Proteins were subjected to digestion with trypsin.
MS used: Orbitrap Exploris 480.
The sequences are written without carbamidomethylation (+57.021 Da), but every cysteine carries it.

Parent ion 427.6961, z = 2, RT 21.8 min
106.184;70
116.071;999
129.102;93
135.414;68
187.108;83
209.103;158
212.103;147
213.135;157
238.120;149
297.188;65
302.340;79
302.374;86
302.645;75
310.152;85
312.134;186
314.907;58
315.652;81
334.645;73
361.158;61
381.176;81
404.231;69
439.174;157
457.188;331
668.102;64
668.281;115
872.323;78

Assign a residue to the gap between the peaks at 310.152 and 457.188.
The observed gap, 147.036, agrees with the residue mass of methionine (M) with oxidation, 147.035.

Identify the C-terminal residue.
It is proline (P).

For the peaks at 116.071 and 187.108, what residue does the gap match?
The interval measures 71.037 and matches alanine (A), residue mass 71.037.

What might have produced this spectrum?
AHTM(ox)PNAP
Assignment confidence: 0.99
Not ruled out: n/a

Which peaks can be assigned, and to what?
y1 = 116.07, y2 = 187.11, b2 = 209.10, int PN = 212.10, b3 = 310.15, b6(2+) = 334.65, b7-H2O(2+) = 361.16, y4-NH3 = 381.18, b4-H2O = 439.17, b4 = 457.19, b6 = 668.28